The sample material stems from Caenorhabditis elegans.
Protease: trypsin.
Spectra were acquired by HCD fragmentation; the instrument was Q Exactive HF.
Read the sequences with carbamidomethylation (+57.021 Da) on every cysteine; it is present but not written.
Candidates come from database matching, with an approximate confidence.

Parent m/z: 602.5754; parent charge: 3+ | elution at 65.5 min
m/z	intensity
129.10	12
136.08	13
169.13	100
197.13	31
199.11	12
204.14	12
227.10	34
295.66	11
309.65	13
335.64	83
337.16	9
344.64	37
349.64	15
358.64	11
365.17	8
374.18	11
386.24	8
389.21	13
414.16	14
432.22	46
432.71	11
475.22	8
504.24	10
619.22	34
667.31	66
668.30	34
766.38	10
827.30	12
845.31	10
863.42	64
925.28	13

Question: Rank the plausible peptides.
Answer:
1. ERS[Phospho]PS[Phospho]PEPVYDANGK, 99%

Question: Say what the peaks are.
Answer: 667.31 y6, 863.42 y8, 432.22 y8++, 619.22 b5-H3PO4, 389.21 y4, 925.28 b7-H2O, 136.08 Imm-Y, 204.14 y2, 129.10 y1-H2O, 358.64 b6-H3PO4++, 766.38 y7, 845.31 b7-H3PO4, 504.24 y5, 475.22 int(PVYD)

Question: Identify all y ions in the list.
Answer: y2, y4, y5, y6, y7 and y8.

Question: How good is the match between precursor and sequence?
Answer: Referenced to the computed m/z of 602.5763, the error is -1.5 ppm.